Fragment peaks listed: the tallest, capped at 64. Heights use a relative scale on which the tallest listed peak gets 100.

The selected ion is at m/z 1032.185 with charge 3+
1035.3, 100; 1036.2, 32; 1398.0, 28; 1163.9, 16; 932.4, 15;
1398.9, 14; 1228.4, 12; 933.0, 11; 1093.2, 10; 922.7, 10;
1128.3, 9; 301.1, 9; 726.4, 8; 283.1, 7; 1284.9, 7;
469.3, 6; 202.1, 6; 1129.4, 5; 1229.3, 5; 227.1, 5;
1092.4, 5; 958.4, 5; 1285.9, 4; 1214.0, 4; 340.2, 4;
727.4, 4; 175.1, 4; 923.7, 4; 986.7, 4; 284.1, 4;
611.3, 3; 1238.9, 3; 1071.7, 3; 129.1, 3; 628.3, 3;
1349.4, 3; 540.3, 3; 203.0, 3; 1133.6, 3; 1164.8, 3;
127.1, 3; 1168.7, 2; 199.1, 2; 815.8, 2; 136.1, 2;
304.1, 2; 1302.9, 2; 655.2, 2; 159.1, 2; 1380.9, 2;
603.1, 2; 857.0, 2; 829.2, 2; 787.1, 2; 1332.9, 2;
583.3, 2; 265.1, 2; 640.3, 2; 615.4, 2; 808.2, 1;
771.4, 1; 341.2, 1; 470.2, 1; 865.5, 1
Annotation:
ion	m/z
y19++	1035.3
y26++	1398.0
y22++	1163.9
y26+++	932.4
y23++	1228.4
y16++	922.7
y21++	1128.3
b3	301.1
b3-H2O	283.1
y24++	1284.9
b2	202.1
y20++	1092.4
y1	175.1
y18++	986.7
y25++	1349.4
y2	304.1
b6	640.3
Top candidate: NSVPELEAADPGAPSSGPVDLFRELLEER - 99%
Chemical formula: C134H212N36O48
Calculated monoisotopic mass: 3093.5255 Da
Bonds covered: 13 of 28
Protein match: Leukocyte receptor cluster member 1 homolog (Leng1, Q9DB98)
Measured neutral mass: 3093.533 Da
Stretches of unproven order: N1-S2, G12-A13, P14-E27

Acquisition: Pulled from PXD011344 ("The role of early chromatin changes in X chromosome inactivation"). The sample analysed here came from Mus musculus. Sample conditions: strain: TX1072 female embryonic stem cell line or derived clone; material: embryonic stem cell nuclear extract; extract: anti-FLAG immunoprecipitation, on-bead digest. The proteins had been digested by trypsin. Instrument: Orbitrap Fusion; fragmentation: HCD. Fragment masses are of low resolution, good to about 0.5 m/z.